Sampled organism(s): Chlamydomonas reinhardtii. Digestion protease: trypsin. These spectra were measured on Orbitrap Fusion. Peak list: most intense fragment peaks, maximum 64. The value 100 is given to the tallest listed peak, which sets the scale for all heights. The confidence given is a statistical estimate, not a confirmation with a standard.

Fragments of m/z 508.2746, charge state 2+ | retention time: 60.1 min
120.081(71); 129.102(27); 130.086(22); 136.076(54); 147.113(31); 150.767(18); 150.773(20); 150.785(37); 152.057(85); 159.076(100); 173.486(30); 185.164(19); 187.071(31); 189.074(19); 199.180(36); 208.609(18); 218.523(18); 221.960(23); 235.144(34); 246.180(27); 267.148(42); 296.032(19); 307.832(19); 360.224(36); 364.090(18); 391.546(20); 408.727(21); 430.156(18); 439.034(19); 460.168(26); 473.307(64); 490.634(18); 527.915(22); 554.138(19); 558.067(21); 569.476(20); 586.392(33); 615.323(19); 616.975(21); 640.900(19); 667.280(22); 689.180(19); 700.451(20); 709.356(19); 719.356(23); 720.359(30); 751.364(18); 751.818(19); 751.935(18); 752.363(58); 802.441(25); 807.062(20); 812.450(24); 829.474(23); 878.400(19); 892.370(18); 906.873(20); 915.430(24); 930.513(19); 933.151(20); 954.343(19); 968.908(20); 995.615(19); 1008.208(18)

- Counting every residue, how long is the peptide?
  It has 9 residues.

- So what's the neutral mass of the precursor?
  Multiplying (m/z − 1.00728) by 2 gives a neutral mass of 1014.535 Da.

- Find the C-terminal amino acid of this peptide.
  It is lysine (K).

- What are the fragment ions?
  y1-H2O 129.102
y1-NH3 130.086
y1 147.113
a2 159.076
b2 187.071
y2 246.180
y3 360.224
b4 430.156
y4 473.307
y5 586.392
b7-H2O 752.363
y7-NH3 812.450
y7 829.474

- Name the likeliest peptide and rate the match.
  DANEILNVK (confidence 99%)